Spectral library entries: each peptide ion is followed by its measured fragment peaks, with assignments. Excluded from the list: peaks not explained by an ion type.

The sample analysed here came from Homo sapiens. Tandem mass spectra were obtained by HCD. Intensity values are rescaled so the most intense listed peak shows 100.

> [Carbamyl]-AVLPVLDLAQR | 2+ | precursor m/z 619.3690
115.050  7 [b1]
169.134  13 [internal-PV-28]
175.119  8 [y1]
186.124  10 [a2]
197.129  10 [internal-PV]
214.119  53 [b2]
310.213  3 [internal-VLP]
327.203  5 [b3]
374.215  3 [y3]
425.240  7 [internal-PVLD]
456.269  9 [y8(2+)]
487.299  18 [y4]
538.323  3 [internal-PVLDL]
602.326  10 [y5]
609.363  2 [internal-PVLDLA]
715.410  21 [y6]
814.479  11 [y7]
894.507  4 [y8-17]
911.533  100 [y8]
1024.615  6 [y9]
Certainty: firm

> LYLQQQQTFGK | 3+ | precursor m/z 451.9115
120.081  33 [imm. F]
129.103  23 [y1-18]
130.087  11 [y1-17]
136.076  62 [imm. Y]
147.113  20 [y1]
186.124  10 [y2-18]
204.135  59 [y2]
242.150  23 [internal-LQ]
249.160  100 [a2]
257.125  14 [internal-QQ]
277.155  94 [b2]
351.203  42 [y3]
390.239  25 [b3]
405.214  8 [internal-YLQ]
409.713  10 [y7-18(2+)]
518.298  17 [b4]
562.300  14 [y5-18]
563.285  33 [y5-17]
580.312  26 [y5]
646.358  9 [b5]
691.345  20 [y6-17]
708.369  9 [y6]
819.403  10 [y7-17]
Certainty: firm